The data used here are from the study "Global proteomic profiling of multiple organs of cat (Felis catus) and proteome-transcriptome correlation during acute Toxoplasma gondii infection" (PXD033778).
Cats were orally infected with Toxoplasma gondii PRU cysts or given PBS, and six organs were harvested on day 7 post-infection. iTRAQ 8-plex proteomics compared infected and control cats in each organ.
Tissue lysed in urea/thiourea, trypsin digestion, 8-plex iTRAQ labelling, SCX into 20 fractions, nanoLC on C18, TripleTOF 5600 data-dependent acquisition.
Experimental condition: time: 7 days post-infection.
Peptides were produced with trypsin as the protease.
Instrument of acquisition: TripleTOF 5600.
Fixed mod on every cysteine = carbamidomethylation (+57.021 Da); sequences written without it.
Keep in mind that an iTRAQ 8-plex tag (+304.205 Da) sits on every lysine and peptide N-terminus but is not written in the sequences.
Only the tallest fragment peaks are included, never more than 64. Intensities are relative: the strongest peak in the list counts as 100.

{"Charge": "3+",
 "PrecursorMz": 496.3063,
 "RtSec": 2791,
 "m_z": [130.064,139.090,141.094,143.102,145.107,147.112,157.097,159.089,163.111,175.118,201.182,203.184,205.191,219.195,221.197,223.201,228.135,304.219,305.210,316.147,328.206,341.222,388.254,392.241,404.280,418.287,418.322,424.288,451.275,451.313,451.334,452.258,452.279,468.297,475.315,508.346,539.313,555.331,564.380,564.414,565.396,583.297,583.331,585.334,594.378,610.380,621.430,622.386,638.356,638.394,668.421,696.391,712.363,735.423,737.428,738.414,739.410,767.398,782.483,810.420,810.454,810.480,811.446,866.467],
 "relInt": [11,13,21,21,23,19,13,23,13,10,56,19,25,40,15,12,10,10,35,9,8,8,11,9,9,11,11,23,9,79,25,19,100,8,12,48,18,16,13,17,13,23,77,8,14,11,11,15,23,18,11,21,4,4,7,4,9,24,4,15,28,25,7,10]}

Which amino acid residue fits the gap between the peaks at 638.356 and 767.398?
They sit 129.042 apart, and that matches glutamate (E) (residue mass 129.043).

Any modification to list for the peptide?
No modifications to list.

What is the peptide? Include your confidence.
FWEVIGK
Reliability: 90%

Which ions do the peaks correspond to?
159.089 = Imm-W, 305.210 = cleaved tag, 424.288 = a1, 451.313 = y1, 452.279 = b1, 638.356 = b2, 739.410 = a3, 767.398 = b3, 866.467 = b4

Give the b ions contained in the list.
b1, b2, b3 and b4.